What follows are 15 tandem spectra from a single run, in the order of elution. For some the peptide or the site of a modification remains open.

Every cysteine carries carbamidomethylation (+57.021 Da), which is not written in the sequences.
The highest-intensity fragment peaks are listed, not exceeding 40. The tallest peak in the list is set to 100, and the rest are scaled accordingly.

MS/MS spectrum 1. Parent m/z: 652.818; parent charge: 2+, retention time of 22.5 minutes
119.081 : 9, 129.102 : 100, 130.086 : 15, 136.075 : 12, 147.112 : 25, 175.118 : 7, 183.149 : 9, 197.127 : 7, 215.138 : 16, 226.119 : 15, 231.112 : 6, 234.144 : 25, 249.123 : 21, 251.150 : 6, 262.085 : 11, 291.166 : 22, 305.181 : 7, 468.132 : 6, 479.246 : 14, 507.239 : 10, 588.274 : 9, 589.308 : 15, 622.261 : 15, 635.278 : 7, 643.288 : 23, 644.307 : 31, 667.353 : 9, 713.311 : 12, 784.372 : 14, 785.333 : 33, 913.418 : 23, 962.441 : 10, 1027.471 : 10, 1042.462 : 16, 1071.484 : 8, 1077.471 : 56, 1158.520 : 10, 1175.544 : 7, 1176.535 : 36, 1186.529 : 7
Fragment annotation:
m/z 129.102: y1-H2O
m/z 1077.471: y11
m/z 1176.535: y12
m/z 644.307: precursor-NH3++
m/z 147.112: y1
m/z 234.144: y2
m/z 913.418: b9
m/z 130.086: y1-NH3
m/z 479.246: y5
m/z 713.311: b7
m/z 962.441: y10
m/z 1158.520: b12
m/z 1071.484: b11
m/z 305.181: y3
Peptide candidates: {"KVDD[Dehydrated]GSELSSASK": "low, 60%", "KVDDGS[Dehydrated]ELSSASK": "very low, 15%", "KVD[Dehydrated]DGSELSSASK": "very low, 5%", "KVDDGSE[Dehydrated]LSSASK": "very low, 5%"}

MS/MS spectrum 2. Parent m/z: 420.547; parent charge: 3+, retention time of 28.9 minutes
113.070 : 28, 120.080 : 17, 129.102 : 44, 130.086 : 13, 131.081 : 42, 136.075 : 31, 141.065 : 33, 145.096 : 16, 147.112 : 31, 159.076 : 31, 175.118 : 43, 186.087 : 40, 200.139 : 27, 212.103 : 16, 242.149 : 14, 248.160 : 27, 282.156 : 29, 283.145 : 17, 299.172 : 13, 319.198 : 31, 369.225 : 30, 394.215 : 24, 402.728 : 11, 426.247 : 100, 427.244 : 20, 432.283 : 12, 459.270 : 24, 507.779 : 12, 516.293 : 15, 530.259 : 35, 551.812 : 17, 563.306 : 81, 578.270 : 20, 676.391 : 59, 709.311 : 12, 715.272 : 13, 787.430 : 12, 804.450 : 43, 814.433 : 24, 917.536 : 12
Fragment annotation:
m/z 129.102: y1-H2O
m/z 319.198: y3
m/z 147.112: y1
m/z 248.160: y2
m/z 814.433: y8
m/z 715.272: b7
m/z 130.086: y1-NH3
m/z 432.283: y4
Peptide candidates: {"MADKD[Dehydrated]GDLIATK": "very low, 20%", "MADKDGD[Dehydrated]LIATK": "very low, 15%"}

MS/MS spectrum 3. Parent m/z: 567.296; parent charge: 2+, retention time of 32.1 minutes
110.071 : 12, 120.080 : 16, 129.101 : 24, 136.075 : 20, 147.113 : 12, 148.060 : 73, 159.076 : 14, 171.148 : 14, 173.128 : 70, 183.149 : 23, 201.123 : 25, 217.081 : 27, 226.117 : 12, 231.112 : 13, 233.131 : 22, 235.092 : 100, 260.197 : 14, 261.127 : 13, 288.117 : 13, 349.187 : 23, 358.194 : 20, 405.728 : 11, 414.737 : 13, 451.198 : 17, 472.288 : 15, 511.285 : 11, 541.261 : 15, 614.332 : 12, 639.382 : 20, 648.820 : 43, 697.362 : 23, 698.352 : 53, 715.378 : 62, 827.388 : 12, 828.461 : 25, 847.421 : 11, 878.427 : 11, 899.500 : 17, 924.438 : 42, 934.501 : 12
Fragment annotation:
m/z 235.092: y2
m/z 148.060: y1
m/z 715.378: b6
m/z 698.352: b6-NH3
m/z 217.081: y2-H2O
m/z 828.461: b7
m/z 349.187: b6-H2O++
m/z 697.362: b6-H2O
m/z 233.131: a2
m/z 358.194: b6++
m/z 899.500: b8
m/z 159.076: internal AS
m/z 288.117: y3-H2O
m/z 414.737: b7++
m/z 261.127: b2
m/z 614.332: b5
m/z 226.117: internal PQ
m/z 405.728: b7-H2O++
m/z 511.285: internal PQTLA
Peptide candidates: {"M[Oxidation]IKPQTLASE": "high, 99%"}
Cleavages seen: 6 of 9
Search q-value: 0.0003
Order not shown by the fragments: M1-I2, K3-Q5

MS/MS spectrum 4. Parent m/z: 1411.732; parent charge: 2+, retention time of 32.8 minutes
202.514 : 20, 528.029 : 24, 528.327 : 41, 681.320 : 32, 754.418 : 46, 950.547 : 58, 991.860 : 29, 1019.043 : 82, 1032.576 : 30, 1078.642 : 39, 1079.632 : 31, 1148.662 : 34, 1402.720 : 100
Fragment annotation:
m/z 1402.720: precursor-NH3++
m/z 1019.043: y19++
m/z 950.547: y8
m/z 754.418: y6
m/z 528.327: y4
m/z 1078.642: y9
m/z 681.320: b7-NH3
Peptide candidates: {"AEGQLQASPPGAAEGHLEKPVPEPQRK as its M+1 isotope": "low, 60%"}

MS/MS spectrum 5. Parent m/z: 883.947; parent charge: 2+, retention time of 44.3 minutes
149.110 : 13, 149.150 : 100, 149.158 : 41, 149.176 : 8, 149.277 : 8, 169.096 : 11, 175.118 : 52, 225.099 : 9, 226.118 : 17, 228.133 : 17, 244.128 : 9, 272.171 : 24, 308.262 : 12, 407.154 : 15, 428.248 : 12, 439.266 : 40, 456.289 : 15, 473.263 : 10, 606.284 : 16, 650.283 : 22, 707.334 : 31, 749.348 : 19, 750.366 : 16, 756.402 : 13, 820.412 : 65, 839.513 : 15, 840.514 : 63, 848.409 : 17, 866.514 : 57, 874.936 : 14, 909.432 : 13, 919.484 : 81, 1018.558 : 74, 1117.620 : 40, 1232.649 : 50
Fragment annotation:
m/z 919.484: y8
m/z 1018.558: y9
m/z 820.412: y7
m/z 175.118: y1
m/z 1232.649: y11
m/z 1117.620: y10
m/z 707.334: y6
m/z 650.283: b6
m/z 749.348: b7
m/z 848.409: b8
m/z 606.284: y5
m/z 407.154: b4
m/z 874.936: precursor-H2O++
m/z 244.128: internal DK
Peptide candidates: {"YGADKDVVVLTS[Formyl]SQTR": "very low, 35%", "YGADKDVVVLTSS[Formyl]QTR": "very low, 35%", "YGADKDVVVLTSSQT[Formyl]R": "very low, 15%"}

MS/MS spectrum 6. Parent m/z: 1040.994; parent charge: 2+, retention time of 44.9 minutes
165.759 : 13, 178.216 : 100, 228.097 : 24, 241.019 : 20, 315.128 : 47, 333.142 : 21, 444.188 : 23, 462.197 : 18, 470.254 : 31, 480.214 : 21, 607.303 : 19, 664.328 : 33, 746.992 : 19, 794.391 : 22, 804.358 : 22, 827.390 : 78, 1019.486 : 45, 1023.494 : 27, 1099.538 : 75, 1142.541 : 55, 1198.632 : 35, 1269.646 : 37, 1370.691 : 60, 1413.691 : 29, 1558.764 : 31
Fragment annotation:
m/z 827.390: y6
m/z 315.128: b4-H2O
m/z 664.328: y5
m/z 470.254: y3
m/z 228.097: b3-H2O
m/z 333.142: b4
m/z 480.214: b5
m/z 607.303: y4
m/z 462.197: b5-H2O
Peptide candidates: {"SSASFSTTAVSARYGHWHK as its M+1 isotope": "fairly high, 90%"}
Cleavages seen: 6 of 18
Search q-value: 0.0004
Order not shown by the fragments: S1-S4, S6-R13, W17-K19

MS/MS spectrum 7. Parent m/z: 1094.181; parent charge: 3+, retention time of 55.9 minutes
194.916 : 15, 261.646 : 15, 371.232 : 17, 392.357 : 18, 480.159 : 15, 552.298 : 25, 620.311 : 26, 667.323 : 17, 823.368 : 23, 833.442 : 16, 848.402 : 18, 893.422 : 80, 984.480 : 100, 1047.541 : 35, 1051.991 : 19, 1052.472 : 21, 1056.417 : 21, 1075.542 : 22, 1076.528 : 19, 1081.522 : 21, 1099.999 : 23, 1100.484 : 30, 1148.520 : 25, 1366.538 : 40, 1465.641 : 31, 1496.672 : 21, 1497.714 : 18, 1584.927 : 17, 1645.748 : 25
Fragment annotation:
m/z 984.480: b11
m/z 1366.538: y11
m/z 1148.520: y21++
m/z 1099.999: y20++
m/z 1056.417: y9
m/z 1081.522: b12
m/z 1496.672: y29-NH3++
Peptide candidates: {"GRGGAVGGEKDPPPPGTQGVVYFADDDNTYSR as its M+1 isotope": "low, 60%"}

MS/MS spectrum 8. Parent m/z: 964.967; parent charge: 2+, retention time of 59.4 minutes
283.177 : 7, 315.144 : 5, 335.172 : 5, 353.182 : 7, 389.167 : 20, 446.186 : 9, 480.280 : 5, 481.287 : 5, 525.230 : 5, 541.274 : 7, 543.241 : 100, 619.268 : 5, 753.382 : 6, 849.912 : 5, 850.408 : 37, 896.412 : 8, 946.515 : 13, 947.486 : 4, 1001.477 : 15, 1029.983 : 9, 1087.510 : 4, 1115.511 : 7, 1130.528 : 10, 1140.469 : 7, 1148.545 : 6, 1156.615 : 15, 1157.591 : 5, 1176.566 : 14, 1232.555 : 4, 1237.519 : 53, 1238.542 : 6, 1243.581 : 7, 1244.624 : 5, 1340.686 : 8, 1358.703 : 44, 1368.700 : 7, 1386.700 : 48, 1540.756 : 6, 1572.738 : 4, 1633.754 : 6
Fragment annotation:
m/z 543.241: y6
m/z 1386.700: b14
m/z 1358.703: a14
m/z 850.408: b8
m/z 389.167: y4
m/z 1176.566: b12
m/z 446.186: y5
m/z 353.182: internal PGPT
m/z 541.274: b5
m/z 1368.700: b14-H2O
m/z 753.382: y8
m/z 1540.756: b16
m/z 525.230: y6-H2O
m/z 849.912: y18++
m/z 1087.510: b11-H2O
Peptide candidates: {"ETPGRPPDPTGAPLPGPTGD": "fairly high, 90%"}
Cleavages seen: 7 of 19
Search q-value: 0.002
Order not shown by the fragments: E1-T2, P3-R5, P6-D8, P9-A12, P13-L14, P17-D20

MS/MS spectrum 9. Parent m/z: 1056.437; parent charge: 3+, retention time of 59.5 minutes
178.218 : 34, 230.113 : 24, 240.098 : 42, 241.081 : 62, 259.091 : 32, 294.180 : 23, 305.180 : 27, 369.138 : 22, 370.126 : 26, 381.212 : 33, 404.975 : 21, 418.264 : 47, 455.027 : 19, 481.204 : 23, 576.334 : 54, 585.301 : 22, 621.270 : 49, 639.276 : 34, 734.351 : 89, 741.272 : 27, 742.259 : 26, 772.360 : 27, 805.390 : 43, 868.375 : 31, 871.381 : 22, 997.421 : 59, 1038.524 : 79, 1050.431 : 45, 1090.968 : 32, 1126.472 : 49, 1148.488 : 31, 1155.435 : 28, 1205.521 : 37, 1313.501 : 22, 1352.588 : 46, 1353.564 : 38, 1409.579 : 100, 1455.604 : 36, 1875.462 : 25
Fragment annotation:
m/z 1409.579: y13
m/z 241.081: b2-NH3
m/z 997.421: y9
m/z 1126.472: y10
m/z 1352.588: y12
m/z 1050.431: precursor-H2O+++
m/z 240.098: b2-H2O
m/z 1455.604: b13
m/z 381.212: y3
m/z 259.091: internal EE
m/z 1090.968: y21++
m/z 868.375: y8
m/z 1148.488: y22++
m/z 1155.435: b10-H2O
m/z 741.272: b6-H2O
m/z 370.126: b3-NH3
m/z 742.259: b6-NH3
m/z 230.113: a2
m/z 294.180: y2
m/z 369.138: b3-H2O
m/z 585.301: y5
Peptide candidates: {"QEEEQDLDGEKGPSSEGPEEED[Dehydrated]GEGFSFK": "very low, 35%"}

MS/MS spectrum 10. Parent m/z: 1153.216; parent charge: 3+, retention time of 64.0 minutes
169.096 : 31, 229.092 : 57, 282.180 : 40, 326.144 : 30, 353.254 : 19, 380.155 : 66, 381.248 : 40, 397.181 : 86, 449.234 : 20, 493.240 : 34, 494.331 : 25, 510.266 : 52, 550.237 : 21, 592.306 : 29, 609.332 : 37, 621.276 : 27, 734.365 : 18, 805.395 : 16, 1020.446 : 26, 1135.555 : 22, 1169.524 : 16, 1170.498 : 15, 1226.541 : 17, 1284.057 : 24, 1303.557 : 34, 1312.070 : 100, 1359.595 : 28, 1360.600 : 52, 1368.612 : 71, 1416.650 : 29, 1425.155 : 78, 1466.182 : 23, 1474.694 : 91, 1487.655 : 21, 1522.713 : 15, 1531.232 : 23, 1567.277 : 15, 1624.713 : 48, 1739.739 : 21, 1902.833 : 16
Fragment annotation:
m/z 1312.070: y24++
m/z 1474.694: y27++
m/z 397.181: b4
m/z 1425.155: y26++
m/z 1368.612: y25++
m/z 380.155: b4-NH3
m/z 229.092: b2
m/z 510.266: b5
m/z 1624.713: y15
m/z 282.180: internal PAI
m/z 381.248: internal PAIV
m/z 609.332: b6
m/z 493.240: b5-NH3
m/z 1303.557: y24-NH3++
m/z 169.096: internal PA
m/z 326.144: b3
m/z 1416.650: y26-NH3++
m/z 592.306: b6-NH3
m/z 1359.595: y13
m/z 621.276: y5
m/z 1020.446: y18++
m/z 494.331: internal PAIVI
m/z 1466.182: y27-NH3++
m/z 1531.232: y28++
m/z 1739.739: y16
m/z 550.237: y4
m/z 1487.655: y14
m/z 734.365: y6
m/z 1226.541: y22++
m/z 805.395: y7
m/z 1169.524: y21++
m/z 1522.713: y28-NH3++
Peptide candidates: {"NNPAIVIIGNNGQIHYDHQND[Dehydrated]GASQALASCQR": "medium, 65%", "NNPAIVIIGNNGQIHYDHQNDGAS[Dehydrated]QALASCQR": "very low, 15%"}

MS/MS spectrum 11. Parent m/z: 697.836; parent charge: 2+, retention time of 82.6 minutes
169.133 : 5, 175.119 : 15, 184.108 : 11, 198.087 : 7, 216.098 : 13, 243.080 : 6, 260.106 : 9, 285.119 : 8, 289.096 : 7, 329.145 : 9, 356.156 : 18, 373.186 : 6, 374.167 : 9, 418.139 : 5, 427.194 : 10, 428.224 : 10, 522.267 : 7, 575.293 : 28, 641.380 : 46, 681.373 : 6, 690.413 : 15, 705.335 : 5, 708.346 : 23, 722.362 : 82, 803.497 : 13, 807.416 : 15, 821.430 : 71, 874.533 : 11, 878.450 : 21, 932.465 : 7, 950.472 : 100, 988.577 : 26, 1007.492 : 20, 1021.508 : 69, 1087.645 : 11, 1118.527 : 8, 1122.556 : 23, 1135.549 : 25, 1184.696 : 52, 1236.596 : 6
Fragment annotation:
m/z 950.472: y8
m/z 722.362: y6
m/z 821.430: y7
m/z 1021.508: y9
m/z 575.293: y5
m/z 1122.556: y10
m/z 356.156: b4-H2O
m/z 175.119: y1
m/z 216.098: internal NT
m/z 428.224: y4
m/z 427.194: b5-H2O
m/z 374.167: b4
m/z 198.087: internal NT-H2O
m/z 932.465: y8-H2O
m/z 1236.596: y11
m/z 705.335: y6-NH3
Peptide candidates: {"ASNTAEVFFD[Dehydrated]GVR": "fairly high, 85%"}
Cleavages seen: 9 of 12
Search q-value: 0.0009
Order not shown by the fragments: A1-S2, D10-V12

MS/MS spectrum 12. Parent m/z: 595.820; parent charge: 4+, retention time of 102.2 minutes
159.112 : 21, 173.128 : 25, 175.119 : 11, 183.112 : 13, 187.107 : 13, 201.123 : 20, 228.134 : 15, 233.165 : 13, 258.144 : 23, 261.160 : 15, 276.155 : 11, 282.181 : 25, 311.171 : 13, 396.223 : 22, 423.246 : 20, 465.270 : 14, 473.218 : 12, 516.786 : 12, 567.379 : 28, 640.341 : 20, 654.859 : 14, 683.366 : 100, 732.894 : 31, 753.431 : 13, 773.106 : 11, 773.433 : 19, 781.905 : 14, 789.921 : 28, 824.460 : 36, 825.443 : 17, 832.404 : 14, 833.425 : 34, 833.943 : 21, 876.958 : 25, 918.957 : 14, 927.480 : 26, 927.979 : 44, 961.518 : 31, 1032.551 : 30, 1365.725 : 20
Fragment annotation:
m/z 683.366: y12++
m/z 927.979: y17++ iso1
m/z 824.460: y7
m/z 833.425: y15++
m/z 732.894: y13++
m/z 961.518: y8
m/z 1032.551: y9
m/z 789.921: y14++
m/z 927.480: y17++
m/z 282.181: b3-H2O
m/z 173.128: a2
m/z 876.958: y16++
m/z 258.144: y2-H2O
m/z 159.112: internal SV-CO
m/z 1365.725: y12
m/z 640.341: y5
m/z 201.123: b2
m/z 228.134: internal QV
m/z 654.859: y11++
m/z 918.957: y17-NH3++
m/z 187.107: internal SV
m/z 183.112: b2-H2O
m/z 753.431: y6
m/z 516.786: y9++
m/z 276.155: y2
Peptide candidates: {"ISVAGVTSSNVGYLAHAIHQVT[Formyl]K": "fairly high, 90%"}
Cleavages seen: 14 of 22
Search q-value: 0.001
Order not shown by the fragments: I1-S2, V3-V6, Y13-L14, H19-V21, T22-K23

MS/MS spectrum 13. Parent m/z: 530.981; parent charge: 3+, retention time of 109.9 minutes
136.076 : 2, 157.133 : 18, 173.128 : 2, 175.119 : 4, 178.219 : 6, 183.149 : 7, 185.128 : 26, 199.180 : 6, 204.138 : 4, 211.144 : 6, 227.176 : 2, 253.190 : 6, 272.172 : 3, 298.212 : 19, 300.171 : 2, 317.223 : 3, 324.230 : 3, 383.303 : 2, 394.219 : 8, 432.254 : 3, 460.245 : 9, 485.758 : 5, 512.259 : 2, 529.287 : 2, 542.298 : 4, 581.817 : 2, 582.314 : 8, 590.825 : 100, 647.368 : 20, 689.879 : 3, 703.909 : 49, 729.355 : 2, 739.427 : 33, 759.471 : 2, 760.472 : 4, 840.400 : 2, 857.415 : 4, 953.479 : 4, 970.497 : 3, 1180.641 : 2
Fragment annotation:
m/z 590.825: y10++
m/z 703.909: y12++
m/z 739.427: y13++
m/z 185.128: b2
m/z 647.368: y11++
m/z 298.212: b3
m/z 157.133: a2
m/z 582.314: y10-NH3++
m/z 183.149: internal LP-CO
m/z 199.180: internal LL-CO
m/z 211.144: internal LP
m/z 485.758: y8++
m/z 857.415: y7
m/z 542.298: y9++
m/z 953.479: y8-NH3
m/z 175.119: y1
m/z 324.230: internal LLP
m/z 970.497: y8
m/z 512.259: y4-NH3
m/z 1180.641: y10
m/z 840.400: y7-NH3
m/z 581.817: y10-H2O++
m/z 729.355: y6
m/z 227.176: internal LL
m/z 529.287: y4
Peptide candidates: {"IALLPLLQAETD[Dehydrated]RR": "medium, 65%", "IALLPLLQAET[Dehydrated]DRR": "very low, 25%"}

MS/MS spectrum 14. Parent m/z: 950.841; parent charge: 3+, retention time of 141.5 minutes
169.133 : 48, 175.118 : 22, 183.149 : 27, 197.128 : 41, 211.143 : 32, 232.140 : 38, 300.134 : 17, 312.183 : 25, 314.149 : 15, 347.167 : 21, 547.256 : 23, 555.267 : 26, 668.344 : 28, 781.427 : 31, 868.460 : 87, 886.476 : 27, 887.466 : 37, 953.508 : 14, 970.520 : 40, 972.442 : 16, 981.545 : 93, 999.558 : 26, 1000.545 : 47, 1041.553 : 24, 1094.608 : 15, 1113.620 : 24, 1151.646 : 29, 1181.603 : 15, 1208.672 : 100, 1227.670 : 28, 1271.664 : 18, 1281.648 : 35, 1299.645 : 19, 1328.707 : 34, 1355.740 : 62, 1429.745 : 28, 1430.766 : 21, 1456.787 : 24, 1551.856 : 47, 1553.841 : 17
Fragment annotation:
m/z 1208.672: y11
m/z 981.545: y8
m/z 868.460: y7
m/z 1355.740: y12
m/z 169.133: a2
m/z 1551.856: y14
m/z 197.128: b2
m/z 1281.648: b13-H2O
m/z 211.143: internal PI
m/z 781.427: y6
m/z 1151.646: y10
m/z 668.344: y5
m/z 183.149: internal PI-CO
m/z 555.267: y4
m/z 175.118: y1
m/z 1299.645: b13
m/z 1271.664: a13
m/z 300.134: internal PW[Oxidation]
m/z 953.508: b9
Peptide candidates: {"VPIPW[Oxidation]VSGTSASTPVFGGILSLINEHR": "low, 60%", "VPIP[Oxidation]WVSGTSASTPVFGGILSLINEHR": "very low, 10%"}

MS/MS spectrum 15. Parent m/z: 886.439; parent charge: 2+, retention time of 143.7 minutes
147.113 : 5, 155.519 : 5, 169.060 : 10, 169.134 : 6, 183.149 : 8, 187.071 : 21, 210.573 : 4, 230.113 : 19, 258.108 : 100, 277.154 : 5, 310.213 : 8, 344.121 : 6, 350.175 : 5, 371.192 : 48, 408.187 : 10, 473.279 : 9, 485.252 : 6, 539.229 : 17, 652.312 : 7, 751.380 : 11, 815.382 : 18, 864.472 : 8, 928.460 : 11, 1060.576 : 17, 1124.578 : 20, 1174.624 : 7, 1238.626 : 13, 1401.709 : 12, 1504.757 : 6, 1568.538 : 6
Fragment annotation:
m/z 258.108: b3
m/z 371.192: b4
m/z 187.071: b2
m/z 1124.578: y9
m/z 230.113: a3
m/z 815.382: y6
m/z 539.229: y4
m/z 1060.576: y9-CH4SO
m/z 1238.626: y10
m/z 928.460: y7
m/z 751.380: y6-CH4SO
m/z 169.060: b2-H2O
m/z 408.187: y3
m/z 310.213: internal PVI
m/z 652.312: y5
m/z 1174.624: y10-CH4SO
m/z 147.113: y1
m/z 277.154: internal IY
Peptide candidates: {"[Formyl]-SAAIYNPVIYIMM[Oxidation]NK": "medium, 65%", "S[Formyl]AAIYNPVIYIMM[Oxidation]NK": "very low, 15%", "[Formyl]-SAAIYNPVIYIM[Oxidation]MNK": "very low, 10%"}

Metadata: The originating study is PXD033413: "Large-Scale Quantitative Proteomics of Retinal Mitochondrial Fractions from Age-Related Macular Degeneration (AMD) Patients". The biological source of the sample is Homo sapiens. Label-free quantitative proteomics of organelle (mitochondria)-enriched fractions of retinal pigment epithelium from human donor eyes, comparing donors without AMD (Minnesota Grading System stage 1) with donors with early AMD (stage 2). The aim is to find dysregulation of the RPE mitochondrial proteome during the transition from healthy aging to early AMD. Sample details: material: retinal pigment epithelium, organelle-enriched fraction; clinical group: early AMD (Minnesota Grading System stage 2). The digest was prepared with trypsin. The measurements were made on Orbitrap Fusion Lumos.